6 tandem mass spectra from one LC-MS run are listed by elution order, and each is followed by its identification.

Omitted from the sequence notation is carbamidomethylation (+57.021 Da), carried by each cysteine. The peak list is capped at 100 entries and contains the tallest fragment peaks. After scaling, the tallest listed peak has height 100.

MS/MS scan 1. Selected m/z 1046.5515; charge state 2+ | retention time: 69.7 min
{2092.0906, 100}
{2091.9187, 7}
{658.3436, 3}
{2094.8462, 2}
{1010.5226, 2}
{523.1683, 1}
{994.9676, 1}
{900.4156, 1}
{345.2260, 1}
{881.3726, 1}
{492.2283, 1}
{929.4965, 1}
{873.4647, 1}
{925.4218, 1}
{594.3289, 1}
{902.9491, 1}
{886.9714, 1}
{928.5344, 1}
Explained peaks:
* 345.23 = y(3) +AVR
* 658.34 = y(6) +SPE
* 929.50 = y(17)^2
* 873.46 = b(8)
* 1010.52 = b(9) +H
* 2092.09 = parent
Peptide call: AYSPELIVHPVLDSPEAVR
Assignment confidence: strong
Lower-ranked matches: nothing close
Modifications: none
Theoretical neutral mass: 2091.1001 Da
Matched intensity: 84%
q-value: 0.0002

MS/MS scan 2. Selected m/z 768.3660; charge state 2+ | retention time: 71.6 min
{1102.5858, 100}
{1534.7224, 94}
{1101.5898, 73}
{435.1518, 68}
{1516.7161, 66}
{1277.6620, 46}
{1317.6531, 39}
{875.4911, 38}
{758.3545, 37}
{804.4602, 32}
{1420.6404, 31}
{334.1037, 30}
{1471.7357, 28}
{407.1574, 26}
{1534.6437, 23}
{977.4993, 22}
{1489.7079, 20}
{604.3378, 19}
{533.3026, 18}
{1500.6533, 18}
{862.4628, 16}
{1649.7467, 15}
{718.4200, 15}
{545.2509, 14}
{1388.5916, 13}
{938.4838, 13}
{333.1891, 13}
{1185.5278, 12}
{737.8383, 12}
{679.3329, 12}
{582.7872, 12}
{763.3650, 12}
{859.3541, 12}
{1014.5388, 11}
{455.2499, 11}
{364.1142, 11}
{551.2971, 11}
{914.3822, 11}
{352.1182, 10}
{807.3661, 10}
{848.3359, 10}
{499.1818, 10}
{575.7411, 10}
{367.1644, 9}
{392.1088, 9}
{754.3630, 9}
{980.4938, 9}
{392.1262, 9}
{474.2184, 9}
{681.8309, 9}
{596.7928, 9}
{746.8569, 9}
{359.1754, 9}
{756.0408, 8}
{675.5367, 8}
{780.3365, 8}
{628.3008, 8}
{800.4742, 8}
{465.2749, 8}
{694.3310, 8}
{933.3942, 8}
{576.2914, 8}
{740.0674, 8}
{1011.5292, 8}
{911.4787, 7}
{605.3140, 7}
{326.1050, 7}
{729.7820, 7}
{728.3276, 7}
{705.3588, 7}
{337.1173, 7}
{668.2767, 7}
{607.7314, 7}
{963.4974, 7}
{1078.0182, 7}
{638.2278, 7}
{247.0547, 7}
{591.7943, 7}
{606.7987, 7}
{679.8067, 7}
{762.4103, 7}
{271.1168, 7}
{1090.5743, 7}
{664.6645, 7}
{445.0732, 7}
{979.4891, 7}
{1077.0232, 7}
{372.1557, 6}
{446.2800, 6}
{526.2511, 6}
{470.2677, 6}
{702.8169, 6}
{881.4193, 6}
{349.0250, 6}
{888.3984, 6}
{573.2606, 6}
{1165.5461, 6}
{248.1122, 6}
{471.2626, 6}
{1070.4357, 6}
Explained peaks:
* 333.19 = y(2) +WK
* 446.28 = y(3) +L
* 533.30 = y(4) +S
* 604.34 = y(5) +A
* 804.46 = y(7) +SI
* 875.49 = y(8) +A
* 1101.59 = y(10) +PE
* 551.30 = y(10)^2
* 1317.65 = y(12) +DT
* 334.10 = b(3) +AM(ox)D
* 435.15 = b(4) +T
* 914.38 = b(9)-H2O
* 1185.53 = b(12)-H2O
* 407.16 = a(4)
* 364.11 = int. M(ox)DT
Peptide call: AM(ox)DTPEASIASLWK
Assignment confidence: very strong
Lower-ranked matches: nothing close
Modifications: oxidation on M2
Theoretical neutral mass: 1534.7337 Da
Matched intensity: 27%
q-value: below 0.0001

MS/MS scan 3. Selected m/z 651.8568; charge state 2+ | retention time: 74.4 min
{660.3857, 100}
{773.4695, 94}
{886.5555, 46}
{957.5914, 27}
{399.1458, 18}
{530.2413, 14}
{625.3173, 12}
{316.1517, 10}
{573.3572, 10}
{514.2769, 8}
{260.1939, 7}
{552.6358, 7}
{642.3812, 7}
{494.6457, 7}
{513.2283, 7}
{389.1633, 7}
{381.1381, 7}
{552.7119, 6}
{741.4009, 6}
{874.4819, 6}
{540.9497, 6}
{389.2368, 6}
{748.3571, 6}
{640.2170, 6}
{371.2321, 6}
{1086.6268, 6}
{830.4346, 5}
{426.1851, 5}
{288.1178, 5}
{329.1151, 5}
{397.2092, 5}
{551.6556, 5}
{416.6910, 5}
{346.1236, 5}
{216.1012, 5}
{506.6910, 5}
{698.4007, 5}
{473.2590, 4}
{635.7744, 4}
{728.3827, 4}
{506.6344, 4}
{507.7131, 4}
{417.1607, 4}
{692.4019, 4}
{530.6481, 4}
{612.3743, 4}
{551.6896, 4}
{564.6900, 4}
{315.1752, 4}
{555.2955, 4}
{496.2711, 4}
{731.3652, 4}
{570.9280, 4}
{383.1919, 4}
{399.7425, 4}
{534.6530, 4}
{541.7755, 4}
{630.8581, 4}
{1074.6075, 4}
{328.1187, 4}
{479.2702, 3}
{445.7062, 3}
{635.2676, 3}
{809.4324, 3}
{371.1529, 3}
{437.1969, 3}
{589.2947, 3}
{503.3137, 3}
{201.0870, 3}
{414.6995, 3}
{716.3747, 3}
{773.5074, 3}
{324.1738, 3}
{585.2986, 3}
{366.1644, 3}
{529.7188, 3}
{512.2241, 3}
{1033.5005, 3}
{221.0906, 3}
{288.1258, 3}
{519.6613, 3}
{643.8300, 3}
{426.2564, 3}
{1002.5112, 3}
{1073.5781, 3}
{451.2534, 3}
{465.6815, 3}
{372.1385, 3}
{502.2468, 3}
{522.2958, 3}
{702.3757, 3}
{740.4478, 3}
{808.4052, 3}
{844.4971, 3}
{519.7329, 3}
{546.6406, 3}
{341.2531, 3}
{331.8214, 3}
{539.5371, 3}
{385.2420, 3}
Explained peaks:
* 260.19 = y(2) +LK
* 389.24 = y(3) +E
* 573.36 = y(5) +AL
* 660.39 = y(6) +S
* 773.47 = y(7) +L
* 886.56 = y(8) +L
* 957.59 = y(9) +A
* 1086.63 = y(10) +E
* 346.12 = b(3) +ESE
* 417.16 = b(4) +A
* 530.24 = b(5) +L
* 371.23 = y(3)-H2O
* 642.38 = y(6)-H2O
* 399.15 = b(4)-H2O
* 512.22 = b(5)-H2O
* 625.32 = b(6)-H2O
* 389.16 = a(4)
* 502.25 = a(5)
* 201.09 = int. EA
* 288.12 = int. SEA
* 385.24 = int. ALLS
Peptide call: ESEALLSALELK
Assignment confidence: very strong
Lower-ranked matches: nothing close
Modifications: none
Theoretical neutral mass: 1301.7078 Da
Matched intensity: 54%
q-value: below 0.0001

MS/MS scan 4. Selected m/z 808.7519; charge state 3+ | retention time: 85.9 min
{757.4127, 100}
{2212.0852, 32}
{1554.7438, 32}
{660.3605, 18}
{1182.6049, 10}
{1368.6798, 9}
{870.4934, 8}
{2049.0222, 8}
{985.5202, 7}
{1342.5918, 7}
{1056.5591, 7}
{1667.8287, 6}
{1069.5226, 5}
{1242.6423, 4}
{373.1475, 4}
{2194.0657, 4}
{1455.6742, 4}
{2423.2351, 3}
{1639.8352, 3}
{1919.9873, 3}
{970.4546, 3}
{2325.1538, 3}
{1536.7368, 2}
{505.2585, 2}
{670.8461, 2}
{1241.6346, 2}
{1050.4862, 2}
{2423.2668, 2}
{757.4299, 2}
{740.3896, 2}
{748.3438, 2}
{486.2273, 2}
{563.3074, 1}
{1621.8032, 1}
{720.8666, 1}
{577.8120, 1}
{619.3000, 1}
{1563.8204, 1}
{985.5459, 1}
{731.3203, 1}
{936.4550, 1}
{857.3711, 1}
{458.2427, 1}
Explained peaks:
* 563.31 = y(5)
* 660.36 = y(6) +P
* 757.41 = y(7) +P
* 870.49 = y(8) +L
* 985.52 = y(9) +D
* 1056.56 = y(10) +A
* 1242.64 = y(11) +W
* 1563.82 = y(14) +HAL
* 1919.99 = y(17) +NEI
* 2049.02 = y(18) +E
* 2212.09 = y(19) +Y
* 2325.15 = y(20) +I
* 505.26 = b(4)
* 619.30 = b(5) +N
* 748.34 = b(6) +E
* 1069.52 = b(9) +IHA
* 1182.60 = b(10) +L
* 1368.68 = b(11) +W
* 1554.74 = b(13) +AD
* 1667.83 = b(14) +L
* 740.39 = y(7)-NH3
* 2194.07 = y(19)-H2O
* 731.32 = b(6)-NH3
* 1536.74 = b(13)-H2O
* 1639.84 = a(14)
* 373.15 = int. WAD
* 486.23 = int. LWAD
Peptide call: VIYENEIHALWADLPPSTISR
Assignment confidence: very strong
Lower-ranked matches: nothing close
Modifications: none
Theoretical neutral mass: 2423.2485 Da
Matched intensity: 89%
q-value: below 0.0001

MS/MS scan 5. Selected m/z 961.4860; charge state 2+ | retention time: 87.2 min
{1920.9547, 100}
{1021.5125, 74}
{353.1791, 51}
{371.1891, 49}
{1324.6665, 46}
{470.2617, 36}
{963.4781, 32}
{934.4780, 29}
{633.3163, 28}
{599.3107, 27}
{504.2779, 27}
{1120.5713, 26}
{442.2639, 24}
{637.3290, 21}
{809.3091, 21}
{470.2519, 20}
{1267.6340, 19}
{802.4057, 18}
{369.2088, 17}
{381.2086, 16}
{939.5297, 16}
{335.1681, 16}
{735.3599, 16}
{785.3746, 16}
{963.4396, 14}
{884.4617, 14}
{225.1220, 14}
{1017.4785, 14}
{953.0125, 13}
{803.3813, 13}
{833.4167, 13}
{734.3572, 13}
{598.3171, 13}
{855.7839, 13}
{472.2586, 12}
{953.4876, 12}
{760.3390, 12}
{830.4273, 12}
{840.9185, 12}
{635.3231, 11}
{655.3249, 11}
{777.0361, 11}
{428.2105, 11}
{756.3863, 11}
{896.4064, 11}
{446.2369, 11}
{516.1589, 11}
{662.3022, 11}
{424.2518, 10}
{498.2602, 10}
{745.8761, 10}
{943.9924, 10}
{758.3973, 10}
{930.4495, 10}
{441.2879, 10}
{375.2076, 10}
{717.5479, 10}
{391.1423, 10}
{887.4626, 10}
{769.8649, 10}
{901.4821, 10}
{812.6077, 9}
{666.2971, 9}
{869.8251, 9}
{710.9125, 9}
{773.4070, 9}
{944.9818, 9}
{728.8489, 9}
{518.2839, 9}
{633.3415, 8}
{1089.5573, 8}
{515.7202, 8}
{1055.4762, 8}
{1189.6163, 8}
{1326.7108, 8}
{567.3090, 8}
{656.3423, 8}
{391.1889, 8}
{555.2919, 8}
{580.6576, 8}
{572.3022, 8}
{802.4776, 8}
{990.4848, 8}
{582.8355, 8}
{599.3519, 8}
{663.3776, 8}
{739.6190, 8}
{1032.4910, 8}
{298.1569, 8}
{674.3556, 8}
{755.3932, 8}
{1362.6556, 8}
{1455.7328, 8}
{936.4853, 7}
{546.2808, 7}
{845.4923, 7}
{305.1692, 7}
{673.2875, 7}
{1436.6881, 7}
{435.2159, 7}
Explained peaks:
* 391.19 = y(3) +SER
* 504.28 = y(4) +L
* 633.32 = y(5) +E
* 734.36 = y(6) +T
* 833.42 = y(7) +V
* 934.48 = y(8) +T
* 1021.51 = y(9) +S
* 1120.57 = y(10) +V
* 1267.63 = y(11) +F
* 1324.67 = y(12) +G
* 371.19 = b(3) +ELQ
* 470.26 = b(4) +V
* 598.32 = b(5) +Q
* 655.32 = b(6) +G
* 802.41 = b(7) +F
* 901.48 = b(8) +V
* 1089.56 = b(10) +ST
* 225.12 = b(2)-H2O
* 353.18 = b(3)-H2O
* 637.33 = b(6)-H2O
* 785.37 = b(7)-NH3
* 884.46 = b(8)-NH3
* 442.26 = a(4)
Peptide call: ELQVQGFVSTVTELSER
Assignment confidence: very strong
Lower-ranked matches: nothing close
Modifications: none
Theoretical neutral mass: 1920.9793 Da
Matched intensity: 38%
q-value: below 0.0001

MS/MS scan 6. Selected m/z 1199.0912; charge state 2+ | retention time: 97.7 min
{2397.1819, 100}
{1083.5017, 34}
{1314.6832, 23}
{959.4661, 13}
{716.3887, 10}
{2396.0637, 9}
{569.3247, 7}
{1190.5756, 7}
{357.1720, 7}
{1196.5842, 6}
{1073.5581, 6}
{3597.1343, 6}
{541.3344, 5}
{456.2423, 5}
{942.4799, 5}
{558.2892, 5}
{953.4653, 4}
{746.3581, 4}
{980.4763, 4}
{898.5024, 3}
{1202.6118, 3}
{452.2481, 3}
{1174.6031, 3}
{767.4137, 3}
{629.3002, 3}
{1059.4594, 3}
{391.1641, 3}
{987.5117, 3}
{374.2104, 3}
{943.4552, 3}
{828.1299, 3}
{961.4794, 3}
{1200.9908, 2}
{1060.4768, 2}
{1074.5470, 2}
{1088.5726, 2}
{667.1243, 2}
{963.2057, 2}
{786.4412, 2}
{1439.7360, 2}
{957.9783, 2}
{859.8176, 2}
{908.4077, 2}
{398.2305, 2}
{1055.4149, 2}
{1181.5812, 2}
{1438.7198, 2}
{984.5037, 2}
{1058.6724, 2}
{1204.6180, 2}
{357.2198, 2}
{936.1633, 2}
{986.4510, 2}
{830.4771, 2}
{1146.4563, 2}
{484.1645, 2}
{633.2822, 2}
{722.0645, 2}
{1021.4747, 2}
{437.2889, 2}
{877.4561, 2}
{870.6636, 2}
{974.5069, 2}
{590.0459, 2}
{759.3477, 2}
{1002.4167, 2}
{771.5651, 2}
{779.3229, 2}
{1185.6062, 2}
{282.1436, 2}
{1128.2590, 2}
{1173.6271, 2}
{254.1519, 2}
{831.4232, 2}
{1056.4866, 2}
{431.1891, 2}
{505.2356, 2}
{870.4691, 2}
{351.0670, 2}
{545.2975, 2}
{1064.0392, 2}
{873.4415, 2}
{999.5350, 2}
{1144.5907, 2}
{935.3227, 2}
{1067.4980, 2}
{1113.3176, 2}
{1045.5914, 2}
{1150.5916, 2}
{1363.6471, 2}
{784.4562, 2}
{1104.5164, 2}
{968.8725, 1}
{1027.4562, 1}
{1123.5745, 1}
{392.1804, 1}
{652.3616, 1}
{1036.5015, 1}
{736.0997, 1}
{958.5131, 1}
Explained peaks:
* 629.30 = y(5)
* 986.45 = y(8) +VEE
* 1083.50 = y(9) +P
* 1196.58 = y(10) +I
* 1438.72 = y(12) +LE
* 357.17 = b(4)
* 456.24 = b(5) +V
* 569.32 = b(6) +L
* 716.39 = b(7) +F
* 959.47 = b(9) +NE
* 1314.68 = b(12) +LEI
* 1190.58 = parent-NH3^2
* 2397.18 = parent
Peptide call: AGVEVLFNELEIPVEEYSFGR
Assignment confidence: strong
Lower-ranked matches: nothing close
Modifications: none
Theoretical neutral mass: 2396.1900 Da
Matched intensity: 52%
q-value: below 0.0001

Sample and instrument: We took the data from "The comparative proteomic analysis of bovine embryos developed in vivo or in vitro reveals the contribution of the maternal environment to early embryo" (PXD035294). The analysed material came from Bos taurus. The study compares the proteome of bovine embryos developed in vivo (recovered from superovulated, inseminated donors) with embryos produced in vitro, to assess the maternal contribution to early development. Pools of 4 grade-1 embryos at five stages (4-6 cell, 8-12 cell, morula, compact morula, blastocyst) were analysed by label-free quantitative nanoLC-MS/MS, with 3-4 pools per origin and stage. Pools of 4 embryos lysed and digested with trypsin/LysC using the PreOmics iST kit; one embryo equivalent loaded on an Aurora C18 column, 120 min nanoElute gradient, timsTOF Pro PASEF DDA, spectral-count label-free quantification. Proteins were digested with trypsin. Instrument used: timsTOF.